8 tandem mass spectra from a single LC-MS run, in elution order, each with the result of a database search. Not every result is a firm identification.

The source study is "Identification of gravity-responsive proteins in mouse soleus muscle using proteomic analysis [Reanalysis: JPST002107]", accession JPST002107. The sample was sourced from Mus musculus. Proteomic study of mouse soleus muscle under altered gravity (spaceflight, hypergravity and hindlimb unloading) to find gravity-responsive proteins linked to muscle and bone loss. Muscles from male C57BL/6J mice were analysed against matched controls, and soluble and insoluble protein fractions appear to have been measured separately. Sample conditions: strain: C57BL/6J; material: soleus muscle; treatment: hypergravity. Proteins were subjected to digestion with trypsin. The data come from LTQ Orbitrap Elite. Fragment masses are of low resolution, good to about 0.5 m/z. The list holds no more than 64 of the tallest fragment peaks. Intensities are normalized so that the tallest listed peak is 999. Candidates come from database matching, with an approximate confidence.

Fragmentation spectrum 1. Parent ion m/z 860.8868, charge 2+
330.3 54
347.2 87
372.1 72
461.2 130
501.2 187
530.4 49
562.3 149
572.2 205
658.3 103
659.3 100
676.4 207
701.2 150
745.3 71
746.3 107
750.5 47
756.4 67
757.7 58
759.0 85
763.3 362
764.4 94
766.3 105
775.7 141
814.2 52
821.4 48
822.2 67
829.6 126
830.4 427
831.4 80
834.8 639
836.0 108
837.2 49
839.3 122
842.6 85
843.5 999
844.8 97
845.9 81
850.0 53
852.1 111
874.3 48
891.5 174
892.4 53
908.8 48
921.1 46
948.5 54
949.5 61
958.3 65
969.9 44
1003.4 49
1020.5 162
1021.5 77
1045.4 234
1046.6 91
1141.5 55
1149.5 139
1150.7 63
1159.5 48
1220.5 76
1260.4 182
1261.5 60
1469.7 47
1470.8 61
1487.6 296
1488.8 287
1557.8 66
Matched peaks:
347.2  y3
461.2  y4
562.3  y5
676.4  y6
763.3  y7
891.5  y8
1020.5  y9
1149.5  y10
1220.5  y11
775.7  y14²⁺
372.1  b3
501.2  b4
572.2  b5
701.2  b6
830.4  b7
958.3  b8
1045.4  b9
1159.5  b10
1260.4  b11
1487.6  b13
330.3  y3-NH3
658.3  y6-H2O
745.3  y7-H2O
746.3  y7-NH3
1003.4  y9-NH3
766.3  y14-H2O²⁺
1141.5  b10-H2O
1469.7  b13-H2O
852.1  precursor-H2O²⁺
764.4  y7 isotope
831.4  b7 isotope
892.4  y8 isotope
1021.5  y9 isotope
1046.6  b9 isotope
1150.7  y10 isotope
1261.5  b11 isotope
1488.8  b13 isotope
Proposed sequence: [Carbamyl]-QAEEAEEQSNTNLSK (fairly confident)
Precursor mass error: +2.5 ppm
Organism: Mus musculus
Order not fixed by the main ion series: A2-E3, S14-K15

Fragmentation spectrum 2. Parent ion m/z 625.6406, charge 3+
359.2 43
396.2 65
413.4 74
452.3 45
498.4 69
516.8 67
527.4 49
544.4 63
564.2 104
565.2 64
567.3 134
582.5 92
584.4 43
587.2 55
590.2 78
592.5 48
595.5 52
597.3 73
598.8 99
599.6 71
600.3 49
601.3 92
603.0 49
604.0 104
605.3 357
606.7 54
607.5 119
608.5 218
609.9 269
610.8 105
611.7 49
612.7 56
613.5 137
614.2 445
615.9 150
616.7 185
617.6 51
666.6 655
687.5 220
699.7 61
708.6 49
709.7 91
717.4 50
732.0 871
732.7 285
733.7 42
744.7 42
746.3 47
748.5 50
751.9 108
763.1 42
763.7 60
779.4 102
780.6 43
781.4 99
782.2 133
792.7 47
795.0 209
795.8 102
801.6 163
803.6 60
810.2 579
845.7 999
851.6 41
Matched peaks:
666.6  y14²⁺
732.0  y15²⁺
781.4  y16²⁺
810.2  y17²⁺
845.7  y18²⁺
601.3  b7
748.5  b8
564.2  y12²⁺ or y18³⁺
Proposed sequence: GQAGVMGFP[Oxidation]GPKGTAGEP[Oxidation]GK (doubtful)

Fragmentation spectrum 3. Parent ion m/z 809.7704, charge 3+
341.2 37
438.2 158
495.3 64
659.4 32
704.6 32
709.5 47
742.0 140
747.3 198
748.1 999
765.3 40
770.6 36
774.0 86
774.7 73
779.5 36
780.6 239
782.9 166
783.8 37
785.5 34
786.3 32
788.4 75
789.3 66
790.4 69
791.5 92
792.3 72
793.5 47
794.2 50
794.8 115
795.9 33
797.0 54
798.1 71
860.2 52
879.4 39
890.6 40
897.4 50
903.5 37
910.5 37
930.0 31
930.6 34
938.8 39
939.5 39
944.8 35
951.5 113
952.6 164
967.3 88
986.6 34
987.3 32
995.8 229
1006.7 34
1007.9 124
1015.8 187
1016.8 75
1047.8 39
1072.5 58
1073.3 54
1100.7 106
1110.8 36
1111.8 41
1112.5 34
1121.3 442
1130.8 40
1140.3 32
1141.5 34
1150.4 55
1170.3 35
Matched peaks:
341.2  y3
438.2  y4
709.5  y7
1121.3  y20²⁺
748.1  y20³⁺
747.3  b6
659.4  b11²⁺
903.5  b15²⁺
995.8  b17²⁺
794.8  b13-NH3²⁺ or b13-H2O²⁺
Proposed sequence: [Carbamidomethyl]-KVFEGETVKLEC[Carbamidomethyl]QISAIPPPK (doubtful); K[Carbamidomethyl]VFEGETVKLEC[Carbamidomethyl]QISAIPPPK (doubtful); KVFE[Carbamidomethyl]GETVKLEC[Carbamidomethyl]QISAIPPPK (doubtful); KVFEGE[Carbamidomethyl]TVKLEC[Carbamidomethyl]QISAIPPPK (doubtful)

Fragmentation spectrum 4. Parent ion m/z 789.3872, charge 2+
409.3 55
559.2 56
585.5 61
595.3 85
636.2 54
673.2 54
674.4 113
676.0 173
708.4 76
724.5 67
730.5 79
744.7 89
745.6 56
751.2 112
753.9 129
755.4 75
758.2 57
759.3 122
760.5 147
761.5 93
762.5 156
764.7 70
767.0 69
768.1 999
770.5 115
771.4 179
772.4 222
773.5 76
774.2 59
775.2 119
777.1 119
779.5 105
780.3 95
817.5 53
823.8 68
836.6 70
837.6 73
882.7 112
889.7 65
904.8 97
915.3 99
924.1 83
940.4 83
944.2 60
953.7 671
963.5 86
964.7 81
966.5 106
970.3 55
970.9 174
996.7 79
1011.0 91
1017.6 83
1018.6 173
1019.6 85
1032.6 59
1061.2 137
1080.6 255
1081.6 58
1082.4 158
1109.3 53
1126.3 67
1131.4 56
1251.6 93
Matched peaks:
409.3  y3
708.4  y6
837.6  y7
1251.6  y10
676.0  y11²⁺
595.3  y5 or b5-NH3
966.5  y8 or b8-NH3
1080.6  y9 or b9-H2O
Proposed sequence: LNVK[Carbamyl]NEELDAMMK (tentative)

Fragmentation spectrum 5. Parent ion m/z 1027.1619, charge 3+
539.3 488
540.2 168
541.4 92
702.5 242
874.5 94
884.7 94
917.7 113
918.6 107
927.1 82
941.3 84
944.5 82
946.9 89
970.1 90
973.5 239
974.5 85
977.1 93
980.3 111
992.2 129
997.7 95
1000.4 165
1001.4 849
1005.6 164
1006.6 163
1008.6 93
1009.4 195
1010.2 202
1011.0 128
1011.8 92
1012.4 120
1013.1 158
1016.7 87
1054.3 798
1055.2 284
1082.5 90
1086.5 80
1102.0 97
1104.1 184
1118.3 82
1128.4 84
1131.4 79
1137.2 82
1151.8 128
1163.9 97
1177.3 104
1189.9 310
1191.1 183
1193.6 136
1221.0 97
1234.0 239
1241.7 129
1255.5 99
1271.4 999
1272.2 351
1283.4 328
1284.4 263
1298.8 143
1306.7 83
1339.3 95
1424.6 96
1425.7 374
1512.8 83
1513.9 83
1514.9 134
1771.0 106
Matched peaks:
539.3  y5
702.5  y6
1151.8  y10
884.7  y15²⁺
977.1  y16²⁺
1005.6  y17²⁺
1054.3  y18²⁺
1234.0  y21²⁺
1283.4  y22²⁺
874.5  b9
973.5  b10
1008.6  b19²⁺
1082.5  b20²⁺
1189.9  b22²⁺
1271.4  b23²⁺
1424.6  b26²⁺
540.2  y5 isotope
974.5  b10 isotope
Proposed sequence: SGDAAIVEMVPGK[Carbamidomethyl]PMC[Carbamidomethyl]VESFSQYPPLGR (doubtful); SGDAAIVEMVPGKPM[Carbamidomethyl]C[Carbamidomethyl]VESFSQYPPLGR (doubtful); SGDAAIVEMVPGKPMC[Carbamidomethyl]VE[Carbamidomethyl]SFSQYPPLGR (doubtful)

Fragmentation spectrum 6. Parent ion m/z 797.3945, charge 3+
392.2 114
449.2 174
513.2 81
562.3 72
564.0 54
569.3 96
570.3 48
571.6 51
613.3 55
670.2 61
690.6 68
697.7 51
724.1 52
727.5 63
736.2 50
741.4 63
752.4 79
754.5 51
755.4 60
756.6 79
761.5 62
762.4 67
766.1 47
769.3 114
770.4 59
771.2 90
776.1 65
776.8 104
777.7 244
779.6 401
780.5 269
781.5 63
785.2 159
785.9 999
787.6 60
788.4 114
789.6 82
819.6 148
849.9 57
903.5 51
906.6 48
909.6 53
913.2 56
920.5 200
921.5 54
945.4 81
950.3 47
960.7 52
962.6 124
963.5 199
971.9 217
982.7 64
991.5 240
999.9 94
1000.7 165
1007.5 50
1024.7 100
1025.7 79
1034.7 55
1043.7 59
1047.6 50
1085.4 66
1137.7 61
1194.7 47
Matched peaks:
392.2  y4
449.2  y5
562.3  y6
690.6  y7
819.6  y8
920.5  y9
971.9  b16²⁺
999.9  b17²⁺
1043.7  b18²⁺
903.5  y9-NH3
1137.7  b9-H2O
962.6  b16-H2O²⁺
777.7  b13-H2O²⁺ or b13-NH3²⁺
921.5  y9 isotope
Proposed sequence: [Carbamidomethyl]-ENKNLQEEISDLTEQLGSTGK (doubtful); ENK[Carbamidomethyl]NLQEEISDLTEQLGSTGK (doubtful); ENKNLQE[Carbamidomethyl]EISDLTEQLGSTGK (doubtful)

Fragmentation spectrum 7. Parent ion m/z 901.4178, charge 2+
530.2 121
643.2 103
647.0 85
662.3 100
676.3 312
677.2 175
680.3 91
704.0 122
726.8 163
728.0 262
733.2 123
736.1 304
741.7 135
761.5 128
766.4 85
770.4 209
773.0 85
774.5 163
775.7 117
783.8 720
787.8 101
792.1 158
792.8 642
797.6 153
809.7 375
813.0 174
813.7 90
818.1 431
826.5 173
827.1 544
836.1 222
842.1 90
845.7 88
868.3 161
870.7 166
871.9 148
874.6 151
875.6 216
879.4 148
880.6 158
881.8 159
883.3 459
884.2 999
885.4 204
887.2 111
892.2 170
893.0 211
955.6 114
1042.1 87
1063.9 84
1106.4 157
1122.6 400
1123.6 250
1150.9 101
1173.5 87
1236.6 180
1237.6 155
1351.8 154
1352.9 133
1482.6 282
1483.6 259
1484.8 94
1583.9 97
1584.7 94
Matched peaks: nothing assigned
Proposed sequence: unknown

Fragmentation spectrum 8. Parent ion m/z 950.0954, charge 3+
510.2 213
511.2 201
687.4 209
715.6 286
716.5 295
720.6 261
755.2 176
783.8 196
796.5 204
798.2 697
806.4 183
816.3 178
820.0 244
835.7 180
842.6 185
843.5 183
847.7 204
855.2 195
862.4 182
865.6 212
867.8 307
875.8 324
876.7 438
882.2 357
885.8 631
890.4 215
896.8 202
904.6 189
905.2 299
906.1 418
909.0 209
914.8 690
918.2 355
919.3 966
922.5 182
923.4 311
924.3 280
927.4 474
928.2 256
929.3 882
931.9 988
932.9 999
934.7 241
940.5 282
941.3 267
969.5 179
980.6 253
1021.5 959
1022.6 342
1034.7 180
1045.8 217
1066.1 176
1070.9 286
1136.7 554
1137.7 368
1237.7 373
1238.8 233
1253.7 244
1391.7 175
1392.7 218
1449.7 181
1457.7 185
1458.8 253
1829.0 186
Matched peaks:
796.5  y6
1021.5  y8
1136.7  y9
1237.7  y10
1457.7  y12
1391.7  b11
806.4  b13²⁺
914.8  b15²⁺
720.6  y12-H2O²⁺
842.6  y14-H2O²⁺
687.4  b11-H2O²⁺
904.6  a7
1022.6  y8 isotope
1137.7  y9 isotope
1238.8  y10 isotope
Proposed sequence: LDW[Dioxidation]SHNFTNMLGYTDPQFTELMR (doubtful); LDWSHNFTNM[Dioxidation]LGYTDPQFTELMR (doubtful)